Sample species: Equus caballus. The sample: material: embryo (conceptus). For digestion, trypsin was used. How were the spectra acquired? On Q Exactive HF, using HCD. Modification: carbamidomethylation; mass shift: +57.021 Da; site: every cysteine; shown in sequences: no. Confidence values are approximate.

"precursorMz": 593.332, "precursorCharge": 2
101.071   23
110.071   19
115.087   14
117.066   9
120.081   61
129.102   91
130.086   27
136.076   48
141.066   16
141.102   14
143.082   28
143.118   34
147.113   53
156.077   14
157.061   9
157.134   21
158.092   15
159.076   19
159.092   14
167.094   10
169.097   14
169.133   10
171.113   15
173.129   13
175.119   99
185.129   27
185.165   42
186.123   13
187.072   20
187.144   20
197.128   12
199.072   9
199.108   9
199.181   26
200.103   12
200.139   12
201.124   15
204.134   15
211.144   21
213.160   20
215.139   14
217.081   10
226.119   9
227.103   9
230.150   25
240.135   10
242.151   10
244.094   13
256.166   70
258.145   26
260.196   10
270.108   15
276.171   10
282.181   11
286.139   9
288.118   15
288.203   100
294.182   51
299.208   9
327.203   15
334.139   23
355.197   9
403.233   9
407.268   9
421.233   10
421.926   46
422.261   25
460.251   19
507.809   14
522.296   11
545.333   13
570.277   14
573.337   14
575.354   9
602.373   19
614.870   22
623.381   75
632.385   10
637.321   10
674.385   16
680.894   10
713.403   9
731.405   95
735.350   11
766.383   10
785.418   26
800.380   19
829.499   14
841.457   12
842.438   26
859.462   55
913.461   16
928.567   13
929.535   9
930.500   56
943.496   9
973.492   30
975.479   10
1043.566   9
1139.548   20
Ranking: {"AALAQGTLGDLR": "99%"}
Mods: none | Molecular formula: C50H88N16O17 | Calculated monoisotopic mass: 1184.6513 Da | Bonds covered: 10 of 11 | From protein: Dihydrodiol dehydrogenase (DHDH, F7C081) | Residues: 122-133 | Measured neutral mass: 1184.649 Da | Stretches of unproven order: none
Matched peaks: 175.119 (y1); 288.203 (y2); 403.233 (y3); 460.251 (y4); 573.337 (y5); 674.385 (y6); 731.405 (y7); 859.462 (y8); 930.500 (y9); 522.296 (y10(2+)); 143.082 (b2); 256.166 (b3); 327.203 (b4); 158.092 (y1-17); 841.457 (y8-18); 842.438 (y8-17); 421.233 (y8-18(2+)); 115.087 (a2); 299.208 (a4); 286.139 (internal LGD); 101.071 (immonium Q)